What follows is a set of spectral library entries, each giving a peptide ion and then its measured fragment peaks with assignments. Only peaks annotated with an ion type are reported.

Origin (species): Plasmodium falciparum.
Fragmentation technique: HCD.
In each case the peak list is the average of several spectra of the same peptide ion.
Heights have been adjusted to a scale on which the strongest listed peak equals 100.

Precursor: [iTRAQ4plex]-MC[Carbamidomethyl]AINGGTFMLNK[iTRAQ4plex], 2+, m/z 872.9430
(145.107,68%) cleaved tag
(172.071,18%) int(NG)
(248.154,12%) a1+
(276.149,19%) b1+
(291.214,100%) y1+
(388.230,13%) y2-NH3+
(405.257,50%) y2+
(408.184,14%) a2+
(436.180,43%) b2+
(479.221,23%) a3+
(507.216,70%) b3+
(518.341,29%) y3+
(592.305,10%) a4+
(620.300,19%) b4+
(649.382,16%) y4+
(734.343,11%) b5+
(796.448,10%) y5+
Reliability: 0.99

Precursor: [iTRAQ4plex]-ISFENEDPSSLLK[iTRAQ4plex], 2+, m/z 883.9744
(145.109,68%) cleaved tag
(185.092,5%) int(PS)
(213.088,4%) int(DP)
(230.198,15%) a1+
(244.093,5%) int(EN)
(254.114,6%) int(PSS-H2O)
(258.193,20%) b1+
(272.124,5%) int(PSS)
(291.215,93%) y1+
(345.226,13%) b2+
(385.209,6%) int(PSSL)
(404.299,46%) y2+
(464.300,17%) a3+
(474.284,8%) b3-H2O+
(492.295,16%) b3+
(517.383,15%) y3+
(593.343,7%) a4+
(604.416,15%) y4+
(621.338,27%) b4+
(691.448,6%) y5+
(735.380,20%) b5+
(770.490,7%) y6-H2O+
(788.501,100%) y6+
(864.423,11%) b6+
(874.971,4%) parent-H2O++
(875.466,6%) parent-NH3++
(903.528,8%) y7+
(962.427,6%) b7-NH3+
(979.450,33%) b7+
(1146.617,6%) y9+
(1509.759,5%) y12+
Reliability: 0.99

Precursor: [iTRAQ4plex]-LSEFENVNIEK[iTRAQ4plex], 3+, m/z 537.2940
(102.055,19%) imm E
(145.109,27%) cleaved tag
(186.125,7%) int(NV-CO)
(200.141,15%) int(NI-CO)
(214.120,7%) int(NV)
(226.084,8%) int(EN-H2O)
(228.136,6%) int(NI)
(230.199,6%) a1+
(244.095,6%) int(EN)
(258.195,13%) b1+
(291.217,100%) y1+
(345.228,6%) b2+
(402.250,34%) y2-H2O+
(420.260,62%) y2+
(446.277,6%) a3+
(474.272,50%) b3+
(533.345,25%) y3+
(593.346,10%) a4+
(621.341,32%) b4+
(630.363,13%) y4-NH3+
(647.390,29%) y4+
(750.385,32%) b5+
(864.429,32%) b6+
Reliability: 0.99

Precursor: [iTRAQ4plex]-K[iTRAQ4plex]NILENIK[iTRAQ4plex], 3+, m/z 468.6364
(145.108,20%) cleaved tag
(209.156,9%) b1++
(266.178,19%) b2++
(291.215,100%) y1+
(322.720,22%) b3++
(379.263,12%) b4++
(404.300,67%) y2+
(443.784,21%) b5++
(462.631,8%) parent-H2O+++
(462.962,20%) parent-NH3+++
(500.806,15%) b6++
(518.343,42%) y3+
(531.350,31%) b2+
(616.439,10%) a3+
(629.375,25%) y4-H2O+
(644.435,16%) b3+
(647.386,46%) y4+
(760.470,20%) y5+
Reliability: 0.99

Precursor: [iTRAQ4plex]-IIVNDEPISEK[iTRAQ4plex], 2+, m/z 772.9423
(145.109,42%) cleaved tag
(230.197,9%) a1+
(258.194,23%) b1+
(274.188,5%) y1-NH3+
(291.215,67%) y1+
(371.276,20%) b2+
(402.249,14%) y2-H2O+
(420.257,21%) y2+
(442.350,12%) a3+
(470.346,21%) b3+
(507.289,78%) y3+
(584.388,20%) b4+
(620.372,11%) y4+
(699.415,40%) b5+
(717.427,100%) y5+
(764.432,7%) parent-NH3++
(828.456,39%) b6+
(846.468,23%) y6+
(961.495,10%) y7+
(1075.537,11%) y8+
Reliability: 0.99